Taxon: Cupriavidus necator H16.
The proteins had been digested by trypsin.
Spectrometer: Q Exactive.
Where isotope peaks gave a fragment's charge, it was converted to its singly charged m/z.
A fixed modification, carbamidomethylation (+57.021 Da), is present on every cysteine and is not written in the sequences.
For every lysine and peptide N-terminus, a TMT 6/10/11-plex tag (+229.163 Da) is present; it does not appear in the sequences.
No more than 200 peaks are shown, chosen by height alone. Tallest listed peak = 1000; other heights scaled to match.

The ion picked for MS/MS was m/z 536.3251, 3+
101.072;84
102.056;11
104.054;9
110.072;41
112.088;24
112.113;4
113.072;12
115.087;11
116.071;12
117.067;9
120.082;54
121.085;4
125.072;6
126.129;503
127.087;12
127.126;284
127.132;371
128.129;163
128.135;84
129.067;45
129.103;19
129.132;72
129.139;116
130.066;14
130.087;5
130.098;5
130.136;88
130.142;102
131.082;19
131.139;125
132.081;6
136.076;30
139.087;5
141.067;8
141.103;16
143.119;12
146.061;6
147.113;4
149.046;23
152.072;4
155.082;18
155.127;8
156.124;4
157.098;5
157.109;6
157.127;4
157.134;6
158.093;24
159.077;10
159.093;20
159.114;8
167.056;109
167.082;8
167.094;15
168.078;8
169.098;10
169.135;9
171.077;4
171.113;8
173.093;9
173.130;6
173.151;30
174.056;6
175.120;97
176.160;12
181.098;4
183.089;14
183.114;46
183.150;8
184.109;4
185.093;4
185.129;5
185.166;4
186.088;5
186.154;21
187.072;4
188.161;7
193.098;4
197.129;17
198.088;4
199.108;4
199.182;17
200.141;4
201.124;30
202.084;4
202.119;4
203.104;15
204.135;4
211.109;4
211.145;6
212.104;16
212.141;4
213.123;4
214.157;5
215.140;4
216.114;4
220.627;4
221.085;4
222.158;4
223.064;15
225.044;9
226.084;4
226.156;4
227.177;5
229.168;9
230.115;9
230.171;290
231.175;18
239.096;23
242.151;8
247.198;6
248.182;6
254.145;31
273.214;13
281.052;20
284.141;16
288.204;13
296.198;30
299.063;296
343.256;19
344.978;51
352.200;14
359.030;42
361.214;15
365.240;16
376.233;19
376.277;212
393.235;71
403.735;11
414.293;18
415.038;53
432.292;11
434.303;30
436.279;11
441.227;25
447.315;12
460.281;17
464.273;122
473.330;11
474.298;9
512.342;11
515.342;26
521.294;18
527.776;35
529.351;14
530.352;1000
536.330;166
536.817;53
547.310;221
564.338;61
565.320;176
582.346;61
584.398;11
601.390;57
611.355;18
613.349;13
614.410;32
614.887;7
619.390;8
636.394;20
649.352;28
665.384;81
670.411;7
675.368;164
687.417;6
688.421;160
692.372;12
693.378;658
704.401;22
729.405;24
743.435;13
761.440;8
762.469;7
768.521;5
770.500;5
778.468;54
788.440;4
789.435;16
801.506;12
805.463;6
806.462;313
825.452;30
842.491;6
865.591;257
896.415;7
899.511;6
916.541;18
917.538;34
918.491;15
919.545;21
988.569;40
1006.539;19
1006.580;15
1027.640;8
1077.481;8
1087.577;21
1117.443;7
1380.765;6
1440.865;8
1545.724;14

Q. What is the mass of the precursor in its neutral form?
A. 1605.953 Da, which is the difference m/z − 1.00728 multiplied by 3.

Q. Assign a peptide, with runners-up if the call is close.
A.
- YATQLISAPGK, 0.99

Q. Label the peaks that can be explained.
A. imm Q 101.072, tag reporter 126.129, internal PG-CO 127.087, tag reporter 127.126, tag reporter 127.132, tag reporter 128.129, tag reporter 128.135, tag reporter 129.132, tag reporter 129.139, tag reporter 130.136, tag reporter 130.142, internal SA-CO 131.082, tag reporter 131.139, imm Y 136.076, internal SA-H2O 141.067, internal AP-CO 141.103, internal PG 155.082, internal SA 159.077, internal AP 169.098, internal AT 173.093, internal IS-CO 173.130, internal IS-H2O 183.114, internal LI-CO 199.182, internal IS 201.124, internal TQ-CO 202.119, internal TQ-H2O 212.104, internal QL-CO 214.157, internal LI 227.177, internal TQ 230.115, intact tag 230.171, intact tag isotope 231.175, internal QL 242.151, a1 365.240, y1 376.277, b1 393.235, a2 436.279, b2 464.273, y3-H2O 512.342, y3 530.352, b3-H2O 547.310, b3 565.320, y4 601.390, a4 665.384, y5-H2O 670.411, b4-H2O 675.368, y5 688.421, b4 693.378, a5 778.468, b5-NH3 789.435, y6 801.506, b5 806.462, b6 919.545, b7-H2O 988.569, b7 1006.580

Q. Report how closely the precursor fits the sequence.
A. With a calculated m/z of 536.3238, the error comes to +2.4 ppm.

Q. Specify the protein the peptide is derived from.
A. DUF2950 domain-containing protein (H16_B2075, Q0JZG7), residues 172 to 182.

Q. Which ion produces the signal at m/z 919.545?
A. The ion observed at m/z 919.545 is b6. It represents the first 6 residues (YATQLI), charge 1+.